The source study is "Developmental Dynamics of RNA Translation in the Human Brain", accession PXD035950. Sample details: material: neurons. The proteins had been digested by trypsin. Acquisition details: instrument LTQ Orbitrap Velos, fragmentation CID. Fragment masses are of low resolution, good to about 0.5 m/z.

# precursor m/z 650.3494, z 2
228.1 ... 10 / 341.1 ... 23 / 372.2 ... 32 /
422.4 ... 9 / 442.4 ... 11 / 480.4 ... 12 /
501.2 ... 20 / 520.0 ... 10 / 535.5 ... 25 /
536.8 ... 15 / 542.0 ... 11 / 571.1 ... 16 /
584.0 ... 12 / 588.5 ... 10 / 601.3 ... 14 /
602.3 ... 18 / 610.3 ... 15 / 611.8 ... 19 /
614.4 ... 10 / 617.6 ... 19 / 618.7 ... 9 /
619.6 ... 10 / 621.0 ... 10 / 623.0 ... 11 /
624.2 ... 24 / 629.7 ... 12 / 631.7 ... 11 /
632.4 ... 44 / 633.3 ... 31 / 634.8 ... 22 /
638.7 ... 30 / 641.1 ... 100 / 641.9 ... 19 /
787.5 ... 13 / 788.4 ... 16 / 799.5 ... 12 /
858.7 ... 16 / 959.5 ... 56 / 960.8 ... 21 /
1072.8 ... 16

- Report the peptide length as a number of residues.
  12 residues long.

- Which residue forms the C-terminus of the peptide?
  Lysine, written K.

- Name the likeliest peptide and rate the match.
  NLITANATEPQK
Estimated confidence: 99%

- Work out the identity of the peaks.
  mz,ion
228.1,b(2)
341.1,b(3)
372.2,y(3)
442.4,b(4)
480.4,y(9)^2
501.2,y(4)
536.8,y(10)^2
602.3,y(5)
610.3,b(6)-NH3
641.1,precursor-H2O^2
787.5,y(7)
799.5,b(8)
959.5,y(9)
1072.8,y(10)

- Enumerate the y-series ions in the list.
  y3, y4, y5, y7, y9 and y10.